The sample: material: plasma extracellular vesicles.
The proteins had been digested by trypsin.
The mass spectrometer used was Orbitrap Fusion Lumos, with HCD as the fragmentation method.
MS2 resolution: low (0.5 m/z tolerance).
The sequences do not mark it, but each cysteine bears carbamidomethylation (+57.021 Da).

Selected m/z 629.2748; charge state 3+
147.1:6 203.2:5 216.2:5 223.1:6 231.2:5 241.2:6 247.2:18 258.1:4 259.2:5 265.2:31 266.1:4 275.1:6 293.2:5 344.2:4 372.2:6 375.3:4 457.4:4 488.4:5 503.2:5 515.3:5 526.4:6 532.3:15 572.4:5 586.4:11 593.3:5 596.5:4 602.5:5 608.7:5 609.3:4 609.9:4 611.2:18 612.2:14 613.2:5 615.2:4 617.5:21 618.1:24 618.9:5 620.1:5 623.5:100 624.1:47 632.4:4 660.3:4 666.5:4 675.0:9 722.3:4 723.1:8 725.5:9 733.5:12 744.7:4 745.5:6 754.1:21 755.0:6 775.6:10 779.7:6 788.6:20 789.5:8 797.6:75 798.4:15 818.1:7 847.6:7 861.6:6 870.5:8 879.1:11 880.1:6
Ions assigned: 147.1 [y1], 624.1 [y5], 618.1 [y11²⁺], 675.0 [y12²⁺], 754.1 [y14²⁺], 797.6 [y15²⁺], 879.1 [y16²⁺], 293.2 [b2], 722.3 [b7], 870.5 [b16²⁺], 788.6 [y15-H2O²⁺], 275.1 [b2-H2O], 265.2 [a2], 725.5 [y6 or y13²⁺], 623.5 [prec-H2O³⁺]
Peptide matches:
1. EYSGTIASEANTYLNSK and a calcium ion in place of two protons (+37.947 Da), position not fixed by the fragments (90%)
Neutral mass: 1884.803 Da